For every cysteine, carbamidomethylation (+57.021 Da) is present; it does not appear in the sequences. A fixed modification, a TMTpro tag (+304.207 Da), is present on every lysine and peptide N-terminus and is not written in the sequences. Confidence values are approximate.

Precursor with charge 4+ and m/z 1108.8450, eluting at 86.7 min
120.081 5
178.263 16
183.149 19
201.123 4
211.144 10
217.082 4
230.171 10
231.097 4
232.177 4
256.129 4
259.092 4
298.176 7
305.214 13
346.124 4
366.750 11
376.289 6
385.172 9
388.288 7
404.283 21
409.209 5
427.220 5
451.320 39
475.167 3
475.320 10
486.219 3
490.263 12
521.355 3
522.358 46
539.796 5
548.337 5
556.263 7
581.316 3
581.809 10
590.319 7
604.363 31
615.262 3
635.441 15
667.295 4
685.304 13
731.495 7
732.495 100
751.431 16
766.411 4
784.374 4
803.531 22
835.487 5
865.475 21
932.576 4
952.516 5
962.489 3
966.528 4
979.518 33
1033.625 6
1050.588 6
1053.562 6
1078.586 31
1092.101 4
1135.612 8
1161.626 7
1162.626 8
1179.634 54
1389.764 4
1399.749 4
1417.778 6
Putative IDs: {"VAEFNNVTPLSEEEVTSVKDMSPSAETEAPLAK": "near certain"}
Elemental formula: C175[13C]21H318N40[15N]6O66S | Precursor error: +7.2 ppm | Neutral mass: 4431.351 Da | Stretches of unproven order: P9-L10, S11-V18, K19-S22, P23-E26
Peak identities:
120.081	imm(F)
183.149	internal PL-CO
201.123	internal VT
211.144	internal PL
217.082	internal SE
231.097	internal ET
256.129	internal PSA
259.092	internal EE
298.176	internal VTP
305.214	tag ion
346.124	internal SEE
366.750	y4 2+
376.289	a1
385.172	internal PSAE
404.283	b1
427.220	internal PLSE
451.320	y1
475.167	internal SEEE
475.320	b2
486.219	internal PSAET
522.358	y2
548.337	internal KD
556.263	internal PLSEE
604.363	b3
615.262	internal PSAETE
635.441	y3
685.304	internal PLSEEE
732.495	y4
751.431	b4
766.411	internal KDMS
803.531	y5
865.475	b5
932.576	y6
962.489	b6-NH3
979.518	b6
1033.625	y7
1050.588	a7
1078.586	b7
1092.101	y15 2+
1161.626	b8-H2O
1162.626	b8-H2O isotope
1179.634	b8
1389.764	b10
1417.778	y11

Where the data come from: Source organism: Mus musculus. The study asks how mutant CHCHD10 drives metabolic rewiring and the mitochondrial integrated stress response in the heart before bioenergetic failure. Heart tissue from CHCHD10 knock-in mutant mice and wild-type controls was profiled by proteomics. Sample conditions: material: heart. Protease: trypsin. Peptides were fragmented with HCD and the spectra were recorded on Orbitrap Fusion Lumos.